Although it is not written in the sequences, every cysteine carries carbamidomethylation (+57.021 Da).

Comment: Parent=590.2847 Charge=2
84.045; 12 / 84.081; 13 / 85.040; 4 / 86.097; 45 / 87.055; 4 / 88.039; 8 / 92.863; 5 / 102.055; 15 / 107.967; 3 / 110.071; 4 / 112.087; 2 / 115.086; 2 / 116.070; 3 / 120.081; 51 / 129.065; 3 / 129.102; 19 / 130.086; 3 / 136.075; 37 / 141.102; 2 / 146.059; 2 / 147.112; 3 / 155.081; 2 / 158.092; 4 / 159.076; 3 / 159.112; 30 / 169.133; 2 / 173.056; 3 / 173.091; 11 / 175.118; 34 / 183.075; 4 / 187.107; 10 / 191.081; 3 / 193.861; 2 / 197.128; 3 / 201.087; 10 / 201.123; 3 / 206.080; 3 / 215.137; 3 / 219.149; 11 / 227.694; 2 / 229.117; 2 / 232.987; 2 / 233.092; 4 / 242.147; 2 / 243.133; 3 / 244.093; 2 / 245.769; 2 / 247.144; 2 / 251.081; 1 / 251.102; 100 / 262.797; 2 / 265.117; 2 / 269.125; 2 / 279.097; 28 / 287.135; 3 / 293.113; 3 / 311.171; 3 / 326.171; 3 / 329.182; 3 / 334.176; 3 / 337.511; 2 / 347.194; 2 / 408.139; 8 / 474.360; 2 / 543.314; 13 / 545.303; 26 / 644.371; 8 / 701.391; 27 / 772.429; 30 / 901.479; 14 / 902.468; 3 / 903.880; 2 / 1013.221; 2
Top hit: DYEAGVGALER
Posterior probability: 99%
Precursor error: -1.6 ppm
Explained intensity: 63%
Bond coverage: 6 of 10
Measured neutral mass: 1178.555 Da
Explained peaks:
mz,ion
84.045,Imm-E-H2O
86.097,Imm-L/I
88.039,a1
102.055,Imm-E
112.087,Imm-R-NH3
129.065,int AG
136.075,Imm-Y
158.092,y1-NH3
173.091,int EA-CO
175.118,y1
183.075,int EA-H2O
201.087,int EA
215.137,int LE-CO
242.147,int GAL
243.133,int LE
251.102,a2
265.117,int YE-CO
279.097,b2
287.135,y2-NH3
293.113,int YE
408.139,b3
545.303,y5
644.371,y6
701.391,y7
772.429,y8
901.479,y9

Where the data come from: Sample details: organism: bioreactor microbial community (Methylocystis, Pseudoxanthomonas, Meiothermus); treatment: methane with selenate as electron acceptor. The peptides result from digestion with trypsin. Spectra from Q Exactive Plus, fragmentation method HCD.